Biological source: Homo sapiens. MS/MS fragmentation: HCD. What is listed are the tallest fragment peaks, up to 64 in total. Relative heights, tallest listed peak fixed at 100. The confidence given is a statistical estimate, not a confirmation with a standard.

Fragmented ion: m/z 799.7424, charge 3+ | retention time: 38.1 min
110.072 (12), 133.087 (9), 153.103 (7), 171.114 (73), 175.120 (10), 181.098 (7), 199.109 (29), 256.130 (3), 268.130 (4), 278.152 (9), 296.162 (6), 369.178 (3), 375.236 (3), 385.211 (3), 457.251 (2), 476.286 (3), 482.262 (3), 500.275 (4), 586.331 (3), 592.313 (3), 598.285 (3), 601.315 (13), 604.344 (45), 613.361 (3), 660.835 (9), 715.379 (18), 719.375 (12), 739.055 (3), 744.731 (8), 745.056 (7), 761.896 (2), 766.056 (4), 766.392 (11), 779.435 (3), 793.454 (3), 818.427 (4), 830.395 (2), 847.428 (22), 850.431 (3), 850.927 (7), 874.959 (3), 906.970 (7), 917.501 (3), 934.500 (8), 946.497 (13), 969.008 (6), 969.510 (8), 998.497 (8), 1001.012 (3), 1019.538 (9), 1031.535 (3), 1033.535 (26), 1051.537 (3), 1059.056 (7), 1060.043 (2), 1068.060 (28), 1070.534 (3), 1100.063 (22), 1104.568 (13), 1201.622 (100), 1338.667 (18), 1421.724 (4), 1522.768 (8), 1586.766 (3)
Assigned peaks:
110.072 → imm(H)
171.114 → a2+
175.120 → y1+
181.098 → b2-H2O+
199.109 → b2+
256.130 → PAS internal
278.152 → b3-H2O+
296.162 → b3+
375.236 → y3+
476.286 → y4+
500.275 → PTSTL internal
586.331 → y5-H2O+
592.313 → y11-H2O++
598.285 → PASVQD internal
601.315 → y11++
604.344 → y5+
613.361 → PTSTLL internal
660.835 → y12-H2O++
719.375 → y6+
793.454 → b8-H2O+
818.427 → y15-CH4SO++
830.395 → y7-NH3+
847.428 → y7+
850.431 → y15++
906.970 → y16++
946.497 → y8+
969.008 → y18-CH4SO++
969.510 → y18-CH4SO++ M+1
1001.012 → y18++
1019.538 → y19-CH4SO++
1033.535 → y9+
1051.537 → y19++
1068.060 → y20-CH4SO++
1100.063 → y20++
1104.568 → y10+
1201.622 → y11+
1338.667 → y12+
1421.724 → y13-CH4SO+
1522.768 → y14-CH4SO+
1586.766 → y14+
ID: TPPTSTLLTM[Oxidation]HPASVQDQTTVR
Estimated probability: 0.99
Mods: oxidation on M10
Calculated mass: 2396.2006 Da
Mass error: +2.0 ppm
Source protein: RalBP1-associated Eps domain-containing protein 1 (REPS1, Q96D71)
Protein positions: 236-257
Species: Homo sapiens
Order not shown by the fragments: T1-P2, S5-T6, T9-M10, T20-V21